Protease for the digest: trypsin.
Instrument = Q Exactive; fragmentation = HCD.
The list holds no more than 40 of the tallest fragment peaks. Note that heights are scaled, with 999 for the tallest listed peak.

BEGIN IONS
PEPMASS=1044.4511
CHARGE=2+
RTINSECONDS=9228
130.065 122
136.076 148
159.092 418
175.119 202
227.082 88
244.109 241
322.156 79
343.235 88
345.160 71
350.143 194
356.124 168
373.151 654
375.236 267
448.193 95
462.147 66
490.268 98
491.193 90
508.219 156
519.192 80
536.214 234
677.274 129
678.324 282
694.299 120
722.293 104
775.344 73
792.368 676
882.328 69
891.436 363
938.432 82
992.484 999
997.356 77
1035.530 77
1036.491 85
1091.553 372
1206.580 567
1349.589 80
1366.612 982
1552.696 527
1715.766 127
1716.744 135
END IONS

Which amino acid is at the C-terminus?
Arginine, R.

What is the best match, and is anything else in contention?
{"WGEYWC[Carbamidomethyl]DVTVNGMDTVR": "99%"}

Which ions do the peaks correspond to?
136.076 imm(Y) | 159.092 imm(W) | 175.119 y1 | 244.109 b2 | 345.160 a3 | 373.151 b3 | 375.236 y3 | 462.147 int. WC[Carbamidomethyl]D | 490.268 y4 | 508.219 a4 | 536.214 b4 | 678.324 y6 | 694.299 a5 | 722.293 b5 | 775.344 y7-17 | 792.368 y7 | 882.328 b6 | 891.436 y8 | 992.484 y9 | 997.356 b7 | 1091.553 y10 | 1206.580 y11 | 1349.589 y12-17 | 1366.612 y12 | 1552.696 y13 | 1715.766 y14